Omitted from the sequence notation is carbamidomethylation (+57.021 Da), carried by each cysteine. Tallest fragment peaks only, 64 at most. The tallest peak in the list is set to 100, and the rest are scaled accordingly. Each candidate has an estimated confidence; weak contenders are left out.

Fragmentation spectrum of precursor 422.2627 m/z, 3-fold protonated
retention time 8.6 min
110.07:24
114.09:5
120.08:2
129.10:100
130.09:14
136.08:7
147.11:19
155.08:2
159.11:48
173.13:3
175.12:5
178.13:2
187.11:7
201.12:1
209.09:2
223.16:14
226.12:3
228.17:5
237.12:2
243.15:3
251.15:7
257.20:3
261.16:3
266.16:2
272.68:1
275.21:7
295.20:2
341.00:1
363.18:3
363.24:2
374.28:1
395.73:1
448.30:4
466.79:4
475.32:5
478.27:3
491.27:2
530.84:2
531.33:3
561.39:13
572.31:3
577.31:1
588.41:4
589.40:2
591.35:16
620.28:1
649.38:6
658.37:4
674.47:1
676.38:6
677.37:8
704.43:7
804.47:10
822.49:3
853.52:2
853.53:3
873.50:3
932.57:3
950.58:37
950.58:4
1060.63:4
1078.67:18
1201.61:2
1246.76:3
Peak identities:
| m/z | ion |
|---|---|
| 147.11 | y1 |
| 275.21 | y2 |
| 374.28 | y3 |
| 475.32 | y4 |
| 588.41 | y5 |
| 363.24 | y6++ |
| 853.53 | y8 |
| 950.58 | y9 |
| 1078.67 | y10 |
| 187.11 | b2 |
| 677.37 | b7 |
| 395.73 | b8++ |
| 129.10 | y1-H2O |
| 130.09 | y1-NH3 |
| 257.20 | y2-H2O |
| 932.57 | y9-H2O |
| 466.79 | y9-H2O++ |
| 530.84 | y10-H2O++ |
| 873.50 | b9-H2O |
| 159.11 | a2 |
| 649.38 | a7 |
| 155.08 | PG internal |
| 173.13 | TV-CO internal |
| 201.12 | TV internal |
| 223.16 | HL-CO internal |
| 226.12 | PGA internal |
| 228.17 | VK internal |
| 251.15 | HL internal |
| 363.18 | PGAH internal |
| 577.31 | PGAHLT internal |
| 110.07 | Imm-H |
Best hit: SVKPGAHLTVKK
Conf.: 0.99
Other possibilities: none close
Calculated monoisotopic mass: 1263.7663 Da | Error: -0.0 ppm | Share of listed intensity explained: 73% | Backbone bonds with an ion: 9 of 11 | Protein's organism: Homo sapiens | Precursor neutral mass: 1263.766 Da | Termini: one end was not made by the enzyme

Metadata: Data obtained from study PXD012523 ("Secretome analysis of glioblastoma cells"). The biological material was derived from Homo sapiens. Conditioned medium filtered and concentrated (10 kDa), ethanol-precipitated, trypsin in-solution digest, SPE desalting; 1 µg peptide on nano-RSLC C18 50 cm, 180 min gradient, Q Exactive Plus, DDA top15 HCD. Conditions of this sample: strain: LN308 glioblastoma cell line; material: conditioned medium (secretome); medium: serum-free DMEM; extract: ethanol-precipitated proteins, tryptic digest. Proteolytic enzyme: trypsin.